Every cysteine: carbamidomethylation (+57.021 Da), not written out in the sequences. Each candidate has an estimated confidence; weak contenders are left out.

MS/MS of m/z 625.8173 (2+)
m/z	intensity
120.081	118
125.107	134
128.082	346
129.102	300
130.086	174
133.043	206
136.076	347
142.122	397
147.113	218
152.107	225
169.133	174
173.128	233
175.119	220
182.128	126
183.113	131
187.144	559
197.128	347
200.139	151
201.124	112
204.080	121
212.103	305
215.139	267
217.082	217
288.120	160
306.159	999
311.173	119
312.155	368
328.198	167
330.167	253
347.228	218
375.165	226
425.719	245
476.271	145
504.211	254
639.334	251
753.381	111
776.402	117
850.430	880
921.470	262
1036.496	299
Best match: LTDAPNYESLK
Match confidence: high, 99%
Mods: none; Formula: C55H87N13O20; Calculated monoisotopic mass: 1249.6190 Da; Observed mass: 1249.620 Da
Matched peaks:
129.10,y1-H2O
130.09,y1-NH3
136.08,Y immonium
147.11,y1
173.13,int SL-CO
183.11,int SL-H2O
187.14,a2
197.13,b2-H2O
201.12,int SL
212.10,int PN
215.14,b2
217.08,int TD
288.12,int TDA
312.16,b3-H2O
330.17,b3
347.23,y3
375.17,int PNY
425.72,y7^2+
476.27,y4
504.21,int PNYE
639.33,y5
753.38,y6
850.43,y7
921.47,y8
1036.50,y9

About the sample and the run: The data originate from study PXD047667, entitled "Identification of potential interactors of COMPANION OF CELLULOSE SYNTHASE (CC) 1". Source species: Arabidopsis thaliana. Proteins were digested with trypsin. Precursors were fragmented using HCD; instrument: Q Exactive HF.